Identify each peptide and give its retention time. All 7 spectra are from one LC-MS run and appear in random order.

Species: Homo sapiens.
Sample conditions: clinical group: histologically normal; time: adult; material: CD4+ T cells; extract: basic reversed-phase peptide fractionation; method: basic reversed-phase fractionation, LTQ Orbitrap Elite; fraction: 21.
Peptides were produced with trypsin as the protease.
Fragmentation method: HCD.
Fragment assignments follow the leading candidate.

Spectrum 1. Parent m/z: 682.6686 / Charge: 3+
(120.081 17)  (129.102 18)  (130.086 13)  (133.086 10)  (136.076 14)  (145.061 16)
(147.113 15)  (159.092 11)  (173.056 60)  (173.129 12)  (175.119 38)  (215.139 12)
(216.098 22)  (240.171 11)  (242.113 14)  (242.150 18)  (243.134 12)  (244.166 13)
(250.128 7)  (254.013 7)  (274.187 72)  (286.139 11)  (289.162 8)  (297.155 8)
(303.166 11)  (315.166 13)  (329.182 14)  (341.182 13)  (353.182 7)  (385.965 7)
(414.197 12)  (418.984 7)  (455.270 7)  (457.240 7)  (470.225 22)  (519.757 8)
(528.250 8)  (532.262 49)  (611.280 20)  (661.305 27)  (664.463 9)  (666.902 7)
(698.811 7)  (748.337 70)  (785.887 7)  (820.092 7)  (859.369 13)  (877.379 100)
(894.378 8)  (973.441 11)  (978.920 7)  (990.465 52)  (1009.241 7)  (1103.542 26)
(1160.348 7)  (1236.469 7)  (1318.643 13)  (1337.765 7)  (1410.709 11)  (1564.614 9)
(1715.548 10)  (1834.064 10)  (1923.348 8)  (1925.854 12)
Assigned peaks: 175.119 y1 | 289.162 y2 | 532.262 y4 | 661.305 y5 | 748.337 y6 | 877.379 y7 | 990.465 y8 | 1103.542 y9 | 1318.643 y11 | 173.056 b1 | 286.139 b2 | 414.197 b3 | 859.369 y7-H2O | 973.441 y8-NH3 | 611.280 b5-H2O | 145.061 a1 | 215.139 internal LE-CO | 216.098 internal NT | 242.150 internal LQ | 243.134 internal LE | 297.155 internal NTV-H2O | 315.166 internal NTV | 329.182 internal SQL | 457.240 internal LQNT | 159.092 imm(W)
Top hit: (+43.01)-ELQNTVSQLLESEGWNR [firm]
RT: 80.0 min

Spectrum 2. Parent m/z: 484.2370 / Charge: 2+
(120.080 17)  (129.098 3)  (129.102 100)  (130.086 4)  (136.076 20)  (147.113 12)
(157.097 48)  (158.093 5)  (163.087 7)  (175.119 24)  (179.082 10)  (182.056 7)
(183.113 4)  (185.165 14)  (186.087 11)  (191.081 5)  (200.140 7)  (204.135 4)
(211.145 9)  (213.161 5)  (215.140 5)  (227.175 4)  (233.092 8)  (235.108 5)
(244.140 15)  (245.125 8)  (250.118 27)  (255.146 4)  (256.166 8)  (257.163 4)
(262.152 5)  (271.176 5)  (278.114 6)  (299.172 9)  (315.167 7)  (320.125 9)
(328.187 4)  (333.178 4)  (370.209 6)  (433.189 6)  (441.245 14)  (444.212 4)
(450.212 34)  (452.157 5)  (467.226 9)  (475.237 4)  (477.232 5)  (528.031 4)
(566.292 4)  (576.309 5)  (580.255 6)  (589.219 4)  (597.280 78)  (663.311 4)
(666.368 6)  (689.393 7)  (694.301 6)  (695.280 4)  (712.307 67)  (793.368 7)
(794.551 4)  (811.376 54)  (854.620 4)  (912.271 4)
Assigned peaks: 175.119 y1 | 262.152 y2 | 450.212 y4 | 597.280 y5 | 712.307 y6 | 811.376 y7 | 157.097 b1 | 256.166 b2 | 158.093 y1-NH3 | 244.140 y2-H2O | 245.125 y2-NH3 | 433.189 y4-NH3 | 580.255 y5-NH3 | 694.301 y6-H2O | 695.280 y6-NH3 | 129.102 a1 | 320.125 internal DFG | 120.080 imm(F)
Top hit: (+43.01)-IVDFGMSR [firm]
RT: 63.8 min

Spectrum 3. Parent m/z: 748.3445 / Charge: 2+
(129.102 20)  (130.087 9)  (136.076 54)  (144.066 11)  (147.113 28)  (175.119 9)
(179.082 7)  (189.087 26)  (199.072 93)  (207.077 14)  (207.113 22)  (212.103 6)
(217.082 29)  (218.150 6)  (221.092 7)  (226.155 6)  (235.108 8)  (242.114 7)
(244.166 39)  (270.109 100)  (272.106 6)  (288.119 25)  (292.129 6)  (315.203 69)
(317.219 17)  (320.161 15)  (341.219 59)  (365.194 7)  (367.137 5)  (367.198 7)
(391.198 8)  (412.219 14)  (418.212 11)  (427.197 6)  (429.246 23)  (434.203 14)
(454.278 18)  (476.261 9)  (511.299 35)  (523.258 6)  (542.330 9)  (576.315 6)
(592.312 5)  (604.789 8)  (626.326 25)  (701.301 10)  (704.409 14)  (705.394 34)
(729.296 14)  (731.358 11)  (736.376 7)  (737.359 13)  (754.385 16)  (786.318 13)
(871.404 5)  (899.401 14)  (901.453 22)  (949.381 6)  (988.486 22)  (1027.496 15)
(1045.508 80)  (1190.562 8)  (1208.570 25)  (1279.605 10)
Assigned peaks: 147.113 y1 | 317.219 y3 | 454.278 y4 | 511.299 y5 | 626.326 y6 | 754.385 y7 | 901.453 y8 | 988.486 y9 | 1045.508 y10 | 523.258 y10++ | 1208.570 y11 | 604.789 y11++ | 1279.605 y12 | 217.082 b2 | 288.119 b3 | 129.102 y1-H2O | 130.087 y1-NH3 | 737.359 y7-NH3 | 1027.496 y10-H2O | 1190.562 y11-H2O | 199.072 b2-H2O | 270.109 b3-H2O | 189.087 a2 | 207.113 internal AY-CO | 221.092 internal YG | 235.108 internal AY | 292.129 internal AYG | 365.194 internal GHGI | 367.137 internal N(+0.98)GHG | 136.076 imm(Y)
Top hit: DTAYGSFQN(+0.98)GHGIK [firm]
RT: 32.3 min

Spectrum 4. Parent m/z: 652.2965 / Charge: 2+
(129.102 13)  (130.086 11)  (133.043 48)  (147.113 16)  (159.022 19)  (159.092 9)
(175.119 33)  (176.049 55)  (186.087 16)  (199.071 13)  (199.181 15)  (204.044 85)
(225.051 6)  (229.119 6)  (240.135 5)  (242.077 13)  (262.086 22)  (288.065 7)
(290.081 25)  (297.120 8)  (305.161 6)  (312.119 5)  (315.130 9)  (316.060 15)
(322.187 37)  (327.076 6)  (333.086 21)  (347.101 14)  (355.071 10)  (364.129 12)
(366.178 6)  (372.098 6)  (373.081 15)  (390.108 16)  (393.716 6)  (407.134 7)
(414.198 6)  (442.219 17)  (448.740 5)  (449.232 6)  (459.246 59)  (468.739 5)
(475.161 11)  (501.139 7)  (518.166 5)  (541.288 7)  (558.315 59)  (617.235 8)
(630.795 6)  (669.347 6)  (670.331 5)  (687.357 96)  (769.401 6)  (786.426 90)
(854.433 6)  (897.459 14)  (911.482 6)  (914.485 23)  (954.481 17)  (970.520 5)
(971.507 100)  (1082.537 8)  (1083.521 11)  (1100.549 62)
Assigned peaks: 175.119 y1 | 322.187 y2 | 459.246 y3 | 558.315 y4 | 687.357 y5 | 786.426 y6 | 393.716 y6++ | 914.485 y7 | 971.507 y8 | 1100.549 y9 | 204.044 b1 | 333.086 b2 | 390.108 b3 | 518.166 b4 | 617.235 b5 | 305.161 y2-NH3 | 442.219 y3-NH3 | 541.288 y4-NH3 | 669.347 y5-H2O | 670.331 y5-NH3 | 769.401 y6-NH3 | 897.459 y7-NH3 | 448.740 y7-H2O++ | 449.232 y7-NH3++ | 954.481 y8-NH3 | 1082.537 y9-H2O | 1083.521 y9-NH3 | 372.098 b3-H2O | 501.139 b4-NH3 | 176.049 a1 | 186.087 internal GQ | 229.119 internal VE | 297.120 internal EGQ-H2O | 315.130 internal EGQ | 366.178 internal EVH | 414.198 internal EGQV | 133.043 imm(C(cam))
Top hit: (+43.01)-C(+57.02)EGQVEVHFR [firm]
RT: 39.4 min

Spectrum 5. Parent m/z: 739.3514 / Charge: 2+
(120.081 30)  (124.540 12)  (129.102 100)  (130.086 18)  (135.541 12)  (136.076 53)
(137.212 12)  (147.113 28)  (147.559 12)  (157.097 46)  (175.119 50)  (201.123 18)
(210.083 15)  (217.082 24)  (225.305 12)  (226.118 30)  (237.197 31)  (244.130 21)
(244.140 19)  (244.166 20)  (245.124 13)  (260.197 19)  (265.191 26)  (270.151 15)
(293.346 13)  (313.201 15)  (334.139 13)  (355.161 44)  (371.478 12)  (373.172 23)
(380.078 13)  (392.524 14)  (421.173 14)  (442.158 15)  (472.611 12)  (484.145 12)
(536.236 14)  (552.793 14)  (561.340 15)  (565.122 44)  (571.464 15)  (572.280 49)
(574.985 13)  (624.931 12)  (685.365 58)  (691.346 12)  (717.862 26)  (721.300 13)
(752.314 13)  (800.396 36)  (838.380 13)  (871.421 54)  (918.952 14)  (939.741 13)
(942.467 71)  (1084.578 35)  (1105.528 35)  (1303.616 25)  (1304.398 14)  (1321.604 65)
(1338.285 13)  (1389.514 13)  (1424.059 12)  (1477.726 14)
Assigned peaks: 175.119 y1 | 572.280 y4 | 685.365 y5 | 800.396 y6 | 871.421 y7 | 942.467 y8 | 1105.528 y9 | 1321.604 y11 | 157.097 b1 | 244.130 b2 | 373.172 b3 | 536.236 b4 | 244.140 y2-H2O | 245.124 y2-NH3 | 226.118 b2-H2O | 355.161 b3-H2O | 129.102 a1 | 217.082 internal SE | 421.173 internal YAAD | 120.081 imm(F) | 136.076 imm(Y)
Top hit: (+43.01)-ISEYAADIFYSR [firm]
RT: 75.7 min

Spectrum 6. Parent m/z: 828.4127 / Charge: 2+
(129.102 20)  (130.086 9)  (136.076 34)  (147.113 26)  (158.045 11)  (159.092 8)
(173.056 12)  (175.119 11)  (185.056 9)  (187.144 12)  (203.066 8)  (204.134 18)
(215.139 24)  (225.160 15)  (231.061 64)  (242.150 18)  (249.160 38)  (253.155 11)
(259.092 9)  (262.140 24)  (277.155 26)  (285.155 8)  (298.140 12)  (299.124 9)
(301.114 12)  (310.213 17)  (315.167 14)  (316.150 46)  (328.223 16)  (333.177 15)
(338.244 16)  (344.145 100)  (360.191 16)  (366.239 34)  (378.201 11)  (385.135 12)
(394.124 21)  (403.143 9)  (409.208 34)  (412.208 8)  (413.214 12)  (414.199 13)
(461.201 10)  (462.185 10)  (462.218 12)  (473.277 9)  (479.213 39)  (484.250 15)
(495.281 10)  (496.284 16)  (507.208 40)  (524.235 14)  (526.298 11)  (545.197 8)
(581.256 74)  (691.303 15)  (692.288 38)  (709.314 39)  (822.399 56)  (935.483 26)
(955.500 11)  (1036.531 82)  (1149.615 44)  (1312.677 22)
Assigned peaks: 147.113 y1 | 262.140 y2 | 409.208 y3 | 524.235 y4 | 581.256 y5 | 709.314 y6 | 822.399 y7 | 935.483 y8 | 1036.531 y9 | 1149.615 y10 | 1312.677 y11 | 231.061 b2 | 344.145 b3 | 507.208 b4 | 129.102 y1-H2O | 130.086 y1-NH3 | 691.303 y6-H2O | 692.288 y6-NH3 | 203.066 a2 | 316.150 a3 | 479.213 a4 | 173.056 internal GD | 187.144 internal IT-CO | 215.139 internal IT | 242.150 internal LQ | 249.160 internal IY-CO | 277.155 internal IY | 301.114 internal QGD | 310.213 internal ITL-H2O | 328.223 internal ITL | 360.191 internal YIT-H2O | 378.201 internal YIT | 414.199 internal LQGD | 136.076 imm(Y)
Top hit: N(+0.98)DIYITLLQGDFDK [firm]
RT: 72.9 min

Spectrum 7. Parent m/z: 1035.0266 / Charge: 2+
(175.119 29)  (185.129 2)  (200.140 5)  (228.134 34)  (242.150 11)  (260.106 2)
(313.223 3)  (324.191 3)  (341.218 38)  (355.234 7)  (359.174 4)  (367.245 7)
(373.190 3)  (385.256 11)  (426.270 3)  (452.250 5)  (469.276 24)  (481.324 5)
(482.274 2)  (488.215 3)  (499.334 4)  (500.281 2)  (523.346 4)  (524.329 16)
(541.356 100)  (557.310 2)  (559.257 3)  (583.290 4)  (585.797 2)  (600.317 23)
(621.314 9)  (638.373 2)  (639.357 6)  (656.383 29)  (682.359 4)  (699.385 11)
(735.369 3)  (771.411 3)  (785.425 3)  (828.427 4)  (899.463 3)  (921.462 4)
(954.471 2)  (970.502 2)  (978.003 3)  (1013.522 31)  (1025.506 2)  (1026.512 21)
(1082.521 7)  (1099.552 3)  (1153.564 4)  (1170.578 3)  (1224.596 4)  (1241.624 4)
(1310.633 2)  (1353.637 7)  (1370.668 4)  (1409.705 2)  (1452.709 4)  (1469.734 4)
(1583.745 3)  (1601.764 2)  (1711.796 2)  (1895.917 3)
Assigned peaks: 175.119 y1 | 541.356 y4 | 656.383 y5 | 771.411 y6 | 1099.552 y10 | 1170.578 y11 | 585.797 y11++ | 1241.624 y12 | 621.314 y12++ | 1370.668 y13 | 1469.734 y14 | 735.369 y14++ | 921.462 y17++ | 978.003 y18++ | 228.134 b2 | 341.218 b3 | 469.276 b4 | 600.317 b5 | 699.385 b6 | 828.427 b7 | 899.463 b8 | 970.502 b9 | 523.346 y4-H2O | 524.329 y4-NH3 | 638.373 y5-H2O | 639.357 y5-NH3 | 954.471 y8-NH3 | 1025.506 y9-NH3 | 1082.521 y10-NH3 | 1153.564 y11-NH3 | 1224.596 y12-NH3 | 1353.637 y13-NH3 | 1452.709 y14-NH3 | 1583.745 y15-NH3 | 1711.796 y16-NH3 | 452.250 b4-NH3 | 583.290 b5-NH3 | 682.359 b6-NH3 | 200.140 a2 | 313.223 a3 | 1026.512 precursor-NH3++ | 242.150 internal LQ | 260.106 internal QM | 355.234 internal LLQ | 359.174 internal QMV | 367.245 internal PLR | 373.190 internal LQM | 482.274 internal DPLR | 488.215 internal QMVE
Top hit: (+43.01)-ALLQMVEAAGAAEDDPLRR [firm]
RT: 78.6 min